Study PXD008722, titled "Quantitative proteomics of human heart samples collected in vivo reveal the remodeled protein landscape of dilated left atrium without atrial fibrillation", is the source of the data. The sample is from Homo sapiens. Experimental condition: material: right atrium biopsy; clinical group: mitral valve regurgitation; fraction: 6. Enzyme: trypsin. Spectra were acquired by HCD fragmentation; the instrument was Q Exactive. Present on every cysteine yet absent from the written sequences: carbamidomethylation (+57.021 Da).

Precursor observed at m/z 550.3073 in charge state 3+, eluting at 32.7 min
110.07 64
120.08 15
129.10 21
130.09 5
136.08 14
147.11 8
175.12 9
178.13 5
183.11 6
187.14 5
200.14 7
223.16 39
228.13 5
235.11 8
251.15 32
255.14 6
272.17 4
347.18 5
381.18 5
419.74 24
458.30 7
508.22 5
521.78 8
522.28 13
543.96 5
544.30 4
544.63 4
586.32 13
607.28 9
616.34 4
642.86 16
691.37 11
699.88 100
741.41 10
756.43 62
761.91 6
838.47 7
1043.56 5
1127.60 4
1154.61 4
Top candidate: HLNLGMNRLNTLPR (prob. 90%)
PTMs: none | Matched intensity: 66% | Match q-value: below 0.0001 | Protein: Ras suppressor protein 1 (RSU1, Q15404) | Location: 90-103 | Taxon: Homo sapiens | Residues the ladder does not order: G5-L12
Peak identities: 110.07 [Imm-H], 175.12 [y1], 200.14 [LN-CO internal], 223.16 [a2], 228.13 [LN internal], 251.15 [b2], 255.14 [y2-NH3], 272.17 [y2], 347.18 [b3-H2O], 544.30 [p-H2O+++], 544.63 [p-NH3+++], 586.32 [y10++], 642.86 [y11++], 691.37 [y12-NH3++], 699.88 [y12++], 756.43 [y13++], 1154.61 [y10-NH3]